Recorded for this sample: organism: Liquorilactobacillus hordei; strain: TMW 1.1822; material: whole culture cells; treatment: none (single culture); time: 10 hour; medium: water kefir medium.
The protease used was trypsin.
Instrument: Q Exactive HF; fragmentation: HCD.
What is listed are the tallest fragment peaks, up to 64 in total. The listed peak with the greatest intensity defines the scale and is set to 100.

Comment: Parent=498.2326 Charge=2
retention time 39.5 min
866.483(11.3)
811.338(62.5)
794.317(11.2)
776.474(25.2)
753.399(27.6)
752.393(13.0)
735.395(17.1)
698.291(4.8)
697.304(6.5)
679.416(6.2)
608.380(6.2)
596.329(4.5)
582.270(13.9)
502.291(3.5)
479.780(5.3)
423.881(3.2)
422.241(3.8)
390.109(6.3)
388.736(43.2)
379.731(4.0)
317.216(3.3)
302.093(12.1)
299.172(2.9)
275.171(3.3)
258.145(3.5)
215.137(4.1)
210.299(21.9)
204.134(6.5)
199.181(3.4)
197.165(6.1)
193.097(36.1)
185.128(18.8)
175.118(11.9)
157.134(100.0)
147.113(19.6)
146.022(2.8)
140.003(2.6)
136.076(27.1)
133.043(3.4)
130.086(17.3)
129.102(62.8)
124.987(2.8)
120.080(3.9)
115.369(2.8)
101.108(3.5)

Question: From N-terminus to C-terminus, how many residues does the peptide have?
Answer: Number of residues: 8.

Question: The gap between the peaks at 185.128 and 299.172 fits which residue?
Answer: Gap: 114.044 | Match: asparagine (N) | Residue mass: 114.043

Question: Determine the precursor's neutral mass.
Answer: Subtract 1.00728 from the m/z and multiply the result by 2: 994.451 Da.

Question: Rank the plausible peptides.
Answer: AINDC[Carbamidomethyl]FQK [near certain]

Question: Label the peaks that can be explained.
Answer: 157.13 [a2] | 129.10 [y1-18] | 811.34 [y6] | 147.11 [y1] | 185.13 [b2] | 130.09 [y1-17] | 582.27 [y4] | 794.32 [y6-17] | 390.11 [internal NDC[Carbamidomethyl]] | 120.08 [imm F] | 422.24 [y3] | 101.11 [imm K] | 258.15 [y2-17] | 133.04 [imm C(cam)] | 275.17 [y2] | 299.17 [b3]

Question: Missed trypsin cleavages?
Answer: The peptide contains none.

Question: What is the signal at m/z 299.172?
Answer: m/z: 299.172 | Ion: b3 | Description: the first 3 residues (AIN), charge 1+

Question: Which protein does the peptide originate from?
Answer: Exodeoxyribonuclease 7 large subunit (xseA, A0A3Q8CDF7, Liquorilactobacillus hordei), residues 372 to 379.